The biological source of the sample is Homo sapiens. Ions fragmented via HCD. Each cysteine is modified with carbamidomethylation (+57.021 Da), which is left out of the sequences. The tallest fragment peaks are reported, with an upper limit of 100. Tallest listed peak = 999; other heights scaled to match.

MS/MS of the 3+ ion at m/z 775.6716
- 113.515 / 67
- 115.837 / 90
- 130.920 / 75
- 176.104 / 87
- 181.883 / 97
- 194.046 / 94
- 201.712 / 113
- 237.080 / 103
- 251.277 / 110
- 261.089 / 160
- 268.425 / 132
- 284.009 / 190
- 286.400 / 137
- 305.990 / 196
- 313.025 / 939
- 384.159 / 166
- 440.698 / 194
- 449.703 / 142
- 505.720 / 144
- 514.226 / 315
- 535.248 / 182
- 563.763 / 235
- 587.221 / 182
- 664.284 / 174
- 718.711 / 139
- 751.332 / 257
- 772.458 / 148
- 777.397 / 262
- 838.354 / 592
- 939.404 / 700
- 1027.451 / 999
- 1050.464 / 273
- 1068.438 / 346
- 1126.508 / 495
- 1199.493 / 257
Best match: GYHDNPTLEVMETSSEMQEK, 99%
Modifications: none | Monoisotopic mass: 2323.9937 Da | Mass error: -0.3 ppm | Matched intensity: 63% | From protein: Podocalyxin (PODXL, O00592) | Species: Homo sapiens | Residues the ladder does not order: G1-N5, P6-L8, M17-K20
Assigned peaks:
  1027.45 b9
  939.40 y8
  838.35 y7
  1126.51 b10
  1068.44 y9
  514.23 b9^2
  1199.49 y10
  751.33 y6
  563.76 b10^2
  440.70 b8-H2O^2
  587.22 b5
  535.25 y4
  664.28 y5
  384.16 b7-H2O^2
  261.09 int. ME
  505.72 b9-NH3^2
  449.70 b8^2